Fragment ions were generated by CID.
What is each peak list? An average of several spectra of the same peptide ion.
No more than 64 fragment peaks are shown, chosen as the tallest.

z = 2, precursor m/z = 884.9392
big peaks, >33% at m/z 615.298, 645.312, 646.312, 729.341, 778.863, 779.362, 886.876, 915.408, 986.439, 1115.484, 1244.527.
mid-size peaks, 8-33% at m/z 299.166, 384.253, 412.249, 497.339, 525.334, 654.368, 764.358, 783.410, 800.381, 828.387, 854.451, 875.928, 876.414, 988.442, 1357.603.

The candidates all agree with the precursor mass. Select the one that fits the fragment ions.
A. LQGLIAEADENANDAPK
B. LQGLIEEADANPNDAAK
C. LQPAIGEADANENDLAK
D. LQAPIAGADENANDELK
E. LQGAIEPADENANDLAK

Option: B; peptide: LQGLIEEADANPNDAAK.

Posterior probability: 0.99
Assigned peaks: 615.298: y6 | 915.408: y9 | 729.341: y7 | 986.439: y10 | 1244.527: y12 | 1115.484: y11 | 412.249: b4 | 800.381: y8 | 384.253: a4 | 783.410: b7 | 525.334: b5 | 876.414: p-17^2 | 299.166: b3 | 497.339: a5 | 764.358: y15^2 | 654.368: b6 | 875.928: p-18^2 | 854.451: b8 | 828.387: y16^2 | 1357.603: y13